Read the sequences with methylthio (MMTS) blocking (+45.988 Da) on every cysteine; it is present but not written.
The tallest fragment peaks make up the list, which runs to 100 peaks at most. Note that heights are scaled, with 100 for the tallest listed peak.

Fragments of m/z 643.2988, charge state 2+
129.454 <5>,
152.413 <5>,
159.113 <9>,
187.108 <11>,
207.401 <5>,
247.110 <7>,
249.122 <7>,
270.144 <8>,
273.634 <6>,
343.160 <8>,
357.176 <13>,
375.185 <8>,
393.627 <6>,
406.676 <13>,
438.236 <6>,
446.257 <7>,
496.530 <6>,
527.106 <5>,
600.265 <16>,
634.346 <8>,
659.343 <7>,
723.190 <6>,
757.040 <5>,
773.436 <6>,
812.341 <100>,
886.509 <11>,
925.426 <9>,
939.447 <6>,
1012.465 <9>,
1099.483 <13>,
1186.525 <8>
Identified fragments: 159.113 [a2] | 187.108 [b2] | 343.160 [b4-H2O] | 375.185 [internal SSSL] | 406.676 [y6++] | 600.265 [y4] | 812.341 [y6] | 925.426 [y7] | 1012.465 [y8] | 1099.483 [y9] | 1186.525 [y10]
Interpretation: VSSSLPDICYR
Certainty: 99%
Modified residues: only the fixed ones | Precursor mass error: -0.9 ppm | Intensity explained: 60% | Bond coverage: 6 of 10 | Protein match: CCHC-type zinc finger nucleic acid binding protein (CNBP, P62633) | Location: 46-56 | Termini: one end was not made by the enzyme

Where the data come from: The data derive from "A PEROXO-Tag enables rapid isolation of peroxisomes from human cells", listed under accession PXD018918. Organism(s): Homo sapiens. The sample: strain: HEK293T; material: whole-cell lysate; extract: none (whole-cell digest); pool: Control-PEROXO and HA-PEROXO cells combined, high pH fractionated. Proteolysis: trypsin. MS used: Q Exactive HF-X.